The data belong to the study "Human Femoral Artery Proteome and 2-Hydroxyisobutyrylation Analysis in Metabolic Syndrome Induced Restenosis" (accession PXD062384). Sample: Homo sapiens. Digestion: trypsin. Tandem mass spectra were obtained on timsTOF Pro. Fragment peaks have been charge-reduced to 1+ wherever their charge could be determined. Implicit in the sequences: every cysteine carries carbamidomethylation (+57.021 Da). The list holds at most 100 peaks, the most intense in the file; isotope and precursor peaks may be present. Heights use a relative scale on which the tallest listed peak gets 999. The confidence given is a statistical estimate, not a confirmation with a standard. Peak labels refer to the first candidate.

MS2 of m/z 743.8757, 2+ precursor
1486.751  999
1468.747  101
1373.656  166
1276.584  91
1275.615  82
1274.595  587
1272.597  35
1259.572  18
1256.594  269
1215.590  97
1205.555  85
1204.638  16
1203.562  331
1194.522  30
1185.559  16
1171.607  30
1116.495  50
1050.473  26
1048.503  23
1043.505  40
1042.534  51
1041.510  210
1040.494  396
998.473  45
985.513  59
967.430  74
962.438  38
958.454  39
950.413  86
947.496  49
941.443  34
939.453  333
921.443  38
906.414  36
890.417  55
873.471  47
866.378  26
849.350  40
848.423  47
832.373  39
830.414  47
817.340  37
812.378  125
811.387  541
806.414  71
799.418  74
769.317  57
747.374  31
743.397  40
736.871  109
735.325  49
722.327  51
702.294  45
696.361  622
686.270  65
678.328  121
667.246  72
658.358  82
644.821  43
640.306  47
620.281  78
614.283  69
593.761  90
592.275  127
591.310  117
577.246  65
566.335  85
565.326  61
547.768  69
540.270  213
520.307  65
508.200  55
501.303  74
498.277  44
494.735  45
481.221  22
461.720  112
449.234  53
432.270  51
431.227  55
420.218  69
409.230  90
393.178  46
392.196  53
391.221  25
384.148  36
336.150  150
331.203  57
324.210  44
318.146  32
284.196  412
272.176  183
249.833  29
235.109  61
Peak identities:
272.18	y2 +PR
409.23	y3 +H
540.27	y4 +M
696.36	y6 +GV
811.39	y7 +D
939.45	y8 +Q
1040.49	y9 +T
1203.56	y10 +Y
1274.60	y11 +A
1373.66	y12 +V
284.20	b3 +LVA
848.42	b8
947.50	b9 +V
1215.59	b11 +MH
391.22	y3-H2O
921.44	y8-H2O
461.72	y8-NH3++
1185.56	y10-H2O
593.76	y10-NH3++
1256.59	y11-H2O
678.33	y12-H2O++
658.36	b6-H2O
830.41	b8-H2O
1486.75	precursor
235.11	internal-AY
393.18	internal-YTQ
508.20	internal-YTQD
Peptide matches: {"LVAYTQDGVMHPR": "99%"}
Chemical formula: C65H103N19O19S
Error: -2.0 ppm
Explained intensity: 60%
Bond coverage: 11 of 12
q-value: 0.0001
Protein's organism: Homo sapiens
Precursor neutral mass: 1485.737 Da